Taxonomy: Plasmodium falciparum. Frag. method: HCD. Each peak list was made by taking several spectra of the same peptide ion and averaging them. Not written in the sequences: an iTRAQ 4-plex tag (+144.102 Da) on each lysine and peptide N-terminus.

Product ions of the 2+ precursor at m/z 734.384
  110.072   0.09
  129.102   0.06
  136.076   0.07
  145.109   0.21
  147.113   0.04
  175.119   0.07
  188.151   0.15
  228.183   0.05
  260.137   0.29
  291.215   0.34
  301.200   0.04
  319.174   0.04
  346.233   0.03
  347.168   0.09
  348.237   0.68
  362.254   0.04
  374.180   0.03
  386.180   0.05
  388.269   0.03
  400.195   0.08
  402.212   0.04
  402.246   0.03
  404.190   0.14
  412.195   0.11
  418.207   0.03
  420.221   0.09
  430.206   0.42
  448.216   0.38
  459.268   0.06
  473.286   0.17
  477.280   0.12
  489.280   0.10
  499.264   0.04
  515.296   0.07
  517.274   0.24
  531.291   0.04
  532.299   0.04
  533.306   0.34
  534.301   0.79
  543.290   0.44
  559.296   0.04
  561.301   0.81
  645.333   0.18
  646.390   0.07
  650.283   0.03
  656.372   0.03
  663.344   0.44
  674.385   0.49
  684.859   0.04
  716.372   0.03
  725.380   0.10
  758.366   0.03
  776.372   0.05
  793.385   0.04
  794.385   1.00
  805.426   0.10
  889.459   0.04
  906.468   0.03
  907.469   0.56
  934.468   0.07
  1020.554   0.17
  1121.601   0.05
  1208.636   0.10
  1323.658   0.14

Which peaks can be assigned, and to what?
291.215 = y1 +K; 348.237 = y2 +G; 477.280 = y3 +E; 534.301 = y4 +G; 663.344 = y5 +E; 794.385 = y6 +M; 907.469 = y7 +I; 1020.554 = y8 +L; 1121.601 = y9 +T; 1208.636 = y10 +S; 260.137 = b1 +D; 347.168 = b2 +S; 448.216 = b3 +T; 561.301 = b4 +L; 674.385 = b5 +I; 805.426 = b6 +M; 934.468 = b7 +E; 459.268 = y3-H2O; 517.274 = y4-NH3; 645.333 = y5-H2O; 776.372 = y6-H2O; 889.459 = y7-H2O; 430.206 = b3-H2O; 543.290 = b4-H2O; 656.372 = b5-H2O; 319.174 = a2; 420.221 = a3; 533.306 = a4; 646.390 = a5; 906.468 = a7; 725.380 = parent-H2O^2; 374.180 = int(IME); 145.109 = whole tag

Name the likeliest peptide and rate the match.
DSTLIMEGEGK
Probability: 99%

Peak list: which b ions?
b1, b2, b3, b4, b5, b6 and b7.

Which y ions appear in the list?
y1, y2, y3, y4, y5, y6, y7, y8, y9 and y10.